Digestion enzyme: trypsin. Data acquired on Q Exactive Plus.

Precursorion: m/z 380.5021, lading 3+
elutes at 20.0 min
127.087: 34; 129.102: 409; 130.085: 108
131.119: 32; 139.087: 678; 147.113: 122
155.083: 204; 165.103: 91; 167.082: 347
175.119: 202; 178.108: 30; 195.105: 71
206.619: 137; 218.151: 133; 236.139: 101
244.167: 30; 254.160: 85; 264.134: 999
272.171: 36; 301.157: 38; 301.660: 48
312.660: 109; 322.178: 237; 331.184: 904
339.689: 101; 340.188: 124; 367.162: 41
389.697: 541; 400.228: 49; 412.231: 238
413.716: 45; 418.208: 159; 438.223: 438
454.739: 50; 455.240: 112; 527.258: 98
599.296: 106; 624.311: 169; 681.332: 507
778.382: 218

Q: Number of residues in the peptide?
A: Number of residues: 11.

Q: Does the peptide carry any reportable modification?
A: Yes, the following: phosphorylation on S1.

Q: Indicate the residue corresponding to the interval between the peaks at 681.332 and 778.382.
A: Observed difference: 97.050. Matching residue: proline (P). Residue mass: 97.053.

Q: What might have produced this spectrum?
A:
#1 S(ph)PPPGPDGHAK	high, 99%

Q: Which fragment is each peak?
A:
* 127.087 = int. PG-CO
* 129.102 = y1-H2O
* 130.085 = y1-NH3
* 147.113 = y1
* 155.083 = int. PG
* 167.082 = b2-H3PO4
* 178.108 = y3(2+)
* 206.619 = y4(2+)
* 218.151 = y2
* 264.134 = y5(2+)
* 312.660 = y6(2+)
* 367.162 = int. PGPD
* 389.697 = y8(2+)
* 412.231 = y4
* 418.208 = b5-H3PO4
* 438.223 = y9(2+)
* 527.258 = y5
* 624.311 = y6
* 681.332 = y7
* 778.382 = y8

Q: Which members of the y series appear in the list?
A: y1, y2, y3, y4, y5, y6, y7, y8 and y9.

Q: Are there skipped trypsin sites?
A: None present.

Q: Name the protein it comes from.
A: tRNA (guanine-N(7)-)-methyltransferase non-catalytic subunit WDR4 (WDR4, P57081), residues 391 to 401.